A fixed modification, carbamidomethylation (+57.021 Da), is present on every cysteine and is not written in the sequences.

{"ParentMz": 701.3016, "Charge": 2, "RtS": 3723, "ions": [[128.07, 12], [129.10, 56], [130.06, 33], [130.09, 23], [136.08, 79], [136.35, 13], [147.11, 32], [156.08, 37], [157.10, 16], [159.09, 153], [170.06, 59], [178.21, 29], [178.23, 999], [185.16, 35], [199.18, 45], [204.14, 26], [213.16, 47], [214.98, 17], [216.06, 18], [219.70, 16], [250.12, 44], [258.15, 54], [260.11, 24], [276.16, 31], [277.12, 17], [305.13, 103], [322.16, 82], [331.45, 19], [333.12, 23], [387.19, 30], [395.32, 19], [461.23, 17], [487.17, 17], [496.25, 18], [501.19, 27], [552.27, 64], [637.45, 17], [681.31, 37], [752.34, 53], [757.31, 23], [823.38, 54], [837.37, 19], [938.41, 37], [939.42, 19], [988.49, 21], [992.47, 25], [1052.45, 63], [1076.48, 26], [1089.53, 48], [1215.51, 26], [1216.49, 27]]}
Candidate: WYNDAAEFEEK
Reliability: confident, 99%
Could also be: none found
Mods: none; Share of listed intensity explained: 31%; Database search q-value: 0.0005; Neutral mass: 1400.589 Da
Identified fragments:
ion	m/z
y1	147.11
y2	276.16
y4	552.27
y5	681.31
y6	752.34
y7	823.38
y8	938.41
y9	1052.45
y10	1215.51
y1-H2O	129.10
y1-NH3	130.09
y2-H2O	258.15
y3-H2O	387.19
a2	322.16
imm Y	136.08
imm W	159.09

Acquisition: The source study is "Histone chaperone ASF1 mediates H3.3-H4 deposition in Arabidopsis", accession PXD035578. The sample is from Arabidopsis thaliana. Experimental condition: strain: Col-0; method: IP-MS, 140 min gradient, Orbitrap. Peptides were produced with trypsin as the protease. Acquired with HCD fragmentation.